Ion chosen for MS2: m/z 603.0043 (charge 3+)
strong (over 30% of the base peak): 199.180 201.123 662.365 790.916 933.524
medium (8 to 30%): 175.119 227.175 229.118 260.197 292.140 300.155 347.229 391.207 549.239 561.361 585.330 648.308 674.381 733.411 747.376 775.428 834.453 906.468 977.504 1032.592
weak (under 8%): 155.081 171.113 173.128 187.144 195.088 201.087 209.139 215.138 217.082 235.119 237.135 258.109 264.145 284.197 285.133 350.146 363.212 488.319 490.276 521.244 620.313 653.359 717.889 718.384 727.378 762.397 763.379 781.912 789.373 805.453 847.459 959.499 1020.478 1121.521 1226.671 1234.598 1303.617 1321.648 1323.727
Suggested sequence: LIGAEPGHVVTGDTLSIK - 99%
Modified residues: none; Chemical formula: C80H135N21O26; Precursor mass error: +1.3 ppm; Share of listed intensity explained: 69%; Cleavages seen: 13 of 17; Protein match: Kynureninase (kynU, Q5LPM4); Protein positions: 75-92; Protein's organism: Ruegeria pomeroyi; Residues whose order the peaks leave open: A4-E5, G12-D13, T14-L15, I17-K18
Peak annotations:
- 199.180: a2
- 662.365: y13(2+)
- 201.123: int VT
- 790.916: y16(2+)
- 933.524: y9
- 1032.592: y10
- 834.453: y8
- 227.175: b2
- 292.140: int PGH
- 347.229: y3
- 391.207: int PGHV
- 585.330: y11(2+)
- 561.361: y5
- 733.411: y7
- 260.197: y2
- 490.276: int PGHVV
- 1323.727: y13
- 258.109: int GAE
- 718.384: y14-H2O(2+) iso1
- 171.113: int IG
- 653.359: y13-H2O(2+)
- 215.138: int TL
- 717.889: y14-H2O(2+)
- 284.197: b3
- 781.912: y16-H2O(2+)
- 1226.671: y12
- 173.128: int VT-CO
- 209.139: int HV-CO
- 201.087: int AE
- 847.459: y17(2+)
- 187.144: int TL-CO
- 217.082: int DT
- 155.081: int PG
- 237.135: int HV
- 195.088: int GH

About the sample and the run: The study covers Alteromonas macleodii and Ruegeria pomeroyi DSS-3. Sample details: strain: DSS-3; material: cells; medium: acetate. The peptides come from proteins digested with trypsin. Instrument of acquisition: Orbitrap Fusion.